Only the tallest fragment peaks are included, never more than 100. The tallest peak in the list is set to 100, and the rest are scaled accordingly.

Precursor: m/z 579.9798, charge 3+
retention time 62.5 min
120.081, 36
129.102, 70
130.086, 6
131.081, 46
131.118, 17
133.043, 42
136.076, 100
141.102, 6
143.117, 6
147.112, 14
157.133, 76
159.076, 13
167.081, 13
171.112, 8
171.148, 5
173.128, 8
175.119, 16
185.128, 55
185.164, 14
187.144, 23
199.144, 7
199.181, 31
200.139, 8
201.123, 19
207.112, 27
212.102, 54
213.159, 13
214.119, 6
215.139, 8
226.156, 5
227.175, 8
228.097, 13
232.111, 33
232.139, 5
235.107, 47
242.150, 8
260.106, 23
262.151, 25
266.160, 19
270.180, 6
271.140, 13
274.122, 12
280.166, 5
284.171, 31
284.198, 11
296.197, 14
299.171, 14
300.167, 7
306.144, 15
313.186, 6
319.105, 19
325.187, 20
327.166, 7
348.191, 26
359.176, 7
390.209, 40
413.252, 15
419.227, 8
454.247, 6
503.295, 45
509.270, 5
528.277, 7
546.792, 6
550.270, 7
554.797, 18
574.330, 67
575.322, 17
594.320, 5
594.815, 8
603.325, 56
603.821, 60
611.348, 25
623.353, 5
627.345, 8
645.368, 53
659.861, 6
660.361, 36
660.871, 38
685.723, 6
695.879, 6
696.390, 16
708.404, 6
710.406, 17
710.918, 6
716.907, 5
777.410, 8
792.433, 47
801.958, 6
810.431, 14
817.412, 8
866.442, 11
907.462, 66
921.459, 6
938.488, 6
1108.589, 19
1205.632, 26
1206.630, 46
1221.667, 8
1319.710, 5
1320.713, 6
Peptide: LAYALGK[+114.0429]DFAALQSR, 0.99
Mods: a diglycine remnant of ubiquitin on K7
Chemical formula: C78H124N22O23
Monoisotopic mass: 1736.9210 Da
Bond coverage: 12 of 14
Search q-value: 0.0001
From protein: Sorting nexin-20 (Snx20, Q9D2Y5)
Position in protein: 273-287
Protein's organism: Mus musculus
Residues whose order the peaks leave open: L1-A2, G6-K7
Peak annotations:
120.081 imm. F
136.076 imm. Y
143.117 int. LG-CO
157.133 a2
171.112 int. LG
175.119 y1
185.128 b2
207.112 int. AY-CO
235.107 int. AY
242.150 int. LQ
262.151 y2
300.167 int. GK[+114.0429]
306.144 int. AYA
313.186 int. ALQ
348.191 b3
390.209 y3
413.252 int. LGK[+114.0429]
419.227 b4
503.295 y4
528.277 int. LGK[+114.0429]D
574.330 y5
594.815 y10-H2O++
603.821 y10++
627.345 y6-H2O
645.368 y6
660.361 y11++
695.879 y12++
777.410 y13++
792.433 y7
907.462 y8
1206.630 y10
1319.710 y11
1320.713 y11 isotope

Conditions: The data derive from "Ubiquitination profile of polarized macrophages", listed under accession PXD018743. The sample analysed here came from Mus musculus. Recorded for this sample: material: macrophages; treatment: interleukin-4; extract: K-ε-GG ubiquitin remnant peptide enrichment. Digestion was done with trypsin. The mass spectrometer used was Q Exactive, with HCD as the fragmentation method.